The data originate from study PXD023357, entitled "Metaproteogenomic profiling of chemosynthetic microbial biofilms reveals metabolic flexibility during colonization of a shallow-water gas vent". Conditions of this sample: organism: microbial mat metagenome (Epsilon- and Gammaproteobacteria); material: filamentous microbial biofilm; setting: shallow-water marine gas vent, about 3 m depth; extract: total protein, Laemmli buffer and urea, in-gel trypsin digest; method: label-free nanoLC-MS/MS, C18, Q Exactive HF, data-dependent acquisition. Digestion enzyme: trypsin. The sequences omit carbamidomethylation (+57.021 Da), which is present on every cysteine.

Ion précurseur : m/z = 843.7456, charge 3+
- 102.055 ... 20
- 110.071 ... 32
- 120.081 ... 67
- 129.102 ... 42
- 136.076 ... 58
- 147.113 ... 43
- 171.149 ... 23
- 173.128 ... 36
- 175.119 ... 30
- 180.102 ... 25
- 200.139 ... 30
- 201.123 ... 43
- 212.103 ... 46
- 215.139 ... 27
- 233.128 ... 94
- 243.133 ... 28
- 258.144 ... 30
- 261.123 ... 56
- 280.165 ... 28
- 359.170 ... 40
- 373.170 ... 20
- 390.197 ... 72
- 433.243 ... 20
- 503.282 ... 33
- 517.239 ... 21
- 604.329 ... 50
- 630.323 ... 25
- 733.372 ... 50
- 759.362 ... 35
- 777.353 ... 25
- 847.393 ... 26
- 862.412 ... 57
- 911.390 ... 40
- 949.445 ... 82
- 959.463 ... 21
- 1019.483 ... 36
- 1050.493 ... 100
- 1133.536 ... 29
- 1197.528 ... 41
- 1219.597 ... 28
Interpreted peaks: 147.113 [y1+ +K], 390.197 [y3+ +NE], 503.282 [y4+ +L], 604.329 [y5+ +T], 733.372 [y6+ +E], 862.412 [y7+ +E], 949.445 [y8+ +S], 1050.493 [y9+ +T], 1197.528 [y10+ +M(+15.99)], 201.123 [b2+ +IS], 1219.597 [b11+], 129.102 [y1-H2O+], 258.144 [y2-H2O+], 373.170 [y3-NH3+], 517.239 [y9-NH3++], 1133.536 [y10-CH4SO+], 847.393 [y15-NH3++], 280.165 [b3-H2O+], 959.463 [b9-H2O+], 173.128 [a2+], 212.103 [internal-PN], 215.139 [internal-TL], 233.128 [internal-PY-CO], 243.133 [internal-LE], 261.123 [internal-PY], 359.170 [internal-PNF], 630.323 [internal-PNFSAL], 102.055 [immonium E], 120.081 [immonium F], 136.076 [immonium Y]
Candidate: ISPYPNFSALELM(+15.99)TSEETLNEK
Est. probability: 90%
Calculated monoisotopic mass: 2528.1992 Da
Precursor error: +6.2 ppm
Matched intensity: 82%
Backbone bonds with an ion: 11 of 21
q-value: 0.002
Precursor neutral mass: 2528.215 Da
Order not shown by the fragments: I1-S2, P3-E11, N20-E21